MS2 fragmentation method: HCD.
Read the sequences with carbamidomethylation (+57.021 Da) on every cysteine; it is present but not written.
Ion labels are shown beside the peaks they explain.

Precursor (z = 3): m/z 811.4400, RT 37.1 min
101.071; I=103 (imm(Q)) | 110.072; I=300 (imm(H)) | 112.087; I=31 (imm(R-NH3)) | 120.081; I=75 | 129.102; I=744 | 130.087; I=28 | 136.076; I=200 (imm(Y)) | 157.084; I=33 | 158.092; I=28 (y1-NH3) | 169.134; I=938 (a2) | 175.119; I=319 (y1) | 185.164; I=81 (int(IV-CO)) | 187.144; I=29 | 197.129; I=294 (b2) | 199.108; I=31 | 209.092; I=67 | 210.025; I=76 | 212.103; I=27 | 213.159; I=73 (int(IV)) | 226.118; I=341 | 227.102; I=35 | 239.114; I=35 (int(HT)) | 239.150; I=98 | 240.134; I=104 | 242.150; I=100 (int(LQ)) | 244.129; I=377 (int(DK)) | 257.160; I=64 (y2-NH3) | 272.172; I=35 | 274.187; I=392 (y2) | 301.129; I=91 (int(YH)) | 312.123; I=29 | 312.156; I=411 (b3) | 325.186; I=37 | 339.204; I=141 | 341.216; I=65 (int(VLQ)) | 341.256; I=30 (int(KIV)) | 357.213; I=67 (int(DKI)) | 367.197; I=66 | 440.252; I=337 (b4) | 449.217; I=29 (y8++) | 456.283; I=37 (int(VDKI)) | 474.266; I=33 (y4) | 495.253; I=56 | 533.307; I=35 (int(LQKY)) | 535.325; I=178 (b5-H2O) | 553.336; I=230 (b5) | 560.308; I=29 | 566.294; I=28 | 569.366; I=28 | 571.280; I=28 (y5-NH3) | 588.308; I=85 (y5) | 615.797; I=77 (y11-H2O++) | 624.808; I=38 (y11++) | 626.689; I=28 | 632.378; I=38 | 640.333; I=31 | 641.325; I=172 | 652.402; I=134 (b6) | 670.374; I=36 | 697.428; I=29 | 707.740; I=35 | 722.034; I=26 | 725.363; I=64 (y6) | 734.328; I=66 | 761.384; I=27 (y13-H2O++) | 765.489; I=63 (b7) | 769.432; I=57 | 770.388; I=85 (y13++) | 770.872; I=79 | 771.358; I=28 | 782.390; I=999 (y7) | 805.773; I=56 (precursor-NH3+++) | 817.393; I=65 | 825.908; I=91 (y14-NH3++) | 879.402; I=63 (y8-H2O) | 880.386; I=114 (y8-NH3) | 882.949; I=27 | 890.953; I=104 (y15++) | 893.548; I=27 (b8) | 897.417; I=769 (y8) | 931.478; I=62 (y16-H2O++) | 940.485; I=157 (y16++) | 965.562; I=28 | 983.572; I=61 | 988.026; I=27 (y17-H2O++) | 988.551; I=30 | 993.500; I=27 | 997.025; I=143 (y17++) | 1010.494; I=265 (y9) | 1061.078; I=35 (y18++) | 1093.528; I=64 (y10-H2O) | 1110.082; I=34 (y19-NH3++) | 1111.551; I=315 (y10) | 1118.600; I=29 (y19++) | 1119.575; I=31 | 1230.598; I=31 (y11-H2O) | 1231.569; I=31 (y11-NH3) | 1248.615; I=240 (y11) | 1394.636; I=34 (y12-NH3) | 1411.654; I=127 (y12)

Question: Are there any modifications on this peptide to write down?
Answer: Yes: deamidation on N14.

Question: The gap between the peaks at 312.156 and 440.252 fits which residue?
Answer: Gap 128.096: lysine (K), residue mass 128.095.

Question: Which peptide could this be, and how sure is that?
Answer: PVDKIVLQKYHTIN[Deamidated]GHNAEVR [0.99]

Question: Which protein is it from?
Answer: Heterogeneous nuclear ribonucleoproteins A2/B1 (HNRNPA2B1, P22626), residues 165 to 185.

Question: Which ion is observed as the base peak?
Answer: At m/z 782.390: y7, corresponding to the last 7 residues (GHNAEVR), charge 1+.

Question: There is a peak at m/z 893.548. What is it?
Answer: The ion observed at m/z 893.548 is b8. It represents the first 8 residues (PVDKIVLQ), charge 1+.